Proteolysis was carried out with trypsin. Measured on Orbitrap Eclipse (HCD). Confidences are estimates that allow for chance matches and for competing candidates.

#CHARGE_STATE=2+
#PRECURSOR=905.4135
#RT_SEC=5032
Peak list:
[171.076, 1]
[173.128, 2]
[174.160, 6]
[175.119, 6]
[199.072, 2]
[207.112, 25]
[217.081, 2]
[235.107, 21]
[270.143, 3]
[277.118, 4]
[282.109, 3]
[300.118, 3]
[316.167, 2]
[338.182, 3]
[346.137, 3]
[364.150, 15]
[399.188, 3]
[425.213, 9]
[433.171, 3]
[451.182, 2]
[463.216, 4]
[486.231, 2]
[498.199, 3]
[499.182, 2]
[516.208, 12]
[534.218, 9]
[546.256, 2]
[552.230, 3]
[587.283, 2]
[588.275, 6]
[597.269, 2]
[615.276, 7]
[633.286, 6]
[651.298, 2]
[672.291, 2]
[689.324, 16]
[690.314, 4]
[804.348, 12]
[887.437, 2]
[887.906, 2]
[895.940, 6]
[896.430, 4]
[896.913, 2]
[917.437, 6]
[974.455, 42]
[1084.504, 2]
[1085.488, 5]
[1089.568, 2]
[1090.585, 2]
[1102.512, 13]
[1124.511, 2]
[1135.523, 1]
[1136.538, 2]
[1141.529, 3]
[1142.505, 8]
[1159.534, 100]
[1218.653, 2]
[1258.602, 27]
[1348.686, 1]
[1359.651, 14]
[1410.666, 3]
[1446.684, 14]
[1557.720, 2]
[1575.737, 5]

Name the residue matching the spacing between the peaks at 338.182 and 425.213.
It works out to 87.031, which fits serine (S) (residue mass 87.032).

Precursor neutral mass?
It comes to 1808.812 Da, via (m/z − 1.00728) × 2.

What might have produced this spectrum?
SFESTVGQGLDTYSYR, 0.99

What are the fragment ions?
* 175.119 = y1
* 338.182 = y2
* 425.213 = y3
* 588.275 = y4
* 689.324 = y5
* 804.348 = y6
* 917.437 = y7
* 974.455 = y8
* 1102.512 = y9
* 1159.534 = y10
* 1258.602 = y11
* 1359.651 = y12
* 1446.684 = y13
* 1575.737 = y14
* 235.107 = b2
* 364.150 = b3
* 451.182 = b4
* 552.230 = b5
* 651.298 = b6
* 672.291 = y5-NH3
* 1084.504 = y9-H2O
* 1085.488 = y9-NH3
* 1141.529 = y10-H2O
* 1142.505 = y10-NH3
* 1557.720 = y14-H2O
* 346.137 = b3-H2O
* 433.171 = b4-H2O
* 534.218 = b5-H2O
* 633.286 = b6-H2O
* 690.314 = b7-H2O
* 207.112 = a2
* 199.072 = int ES-H2O
* 217.081 = int ES
* 277.118 = int FE

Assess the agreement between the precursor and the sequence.
By calculation the m/z is 905.4181, which means an error of -5.1 ppm.

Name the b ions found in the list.
b2, b3, b4, b5 and b6.

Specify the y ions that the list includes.
y1, y2, y3, y4, y5, y6, y7, y8, y9, y10, y11, y12, y13 and y14.

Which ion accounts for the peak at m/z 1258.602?
m/z 1258.602: y11, the last 11 residues (VGQGLDTYSYR), charge 1+.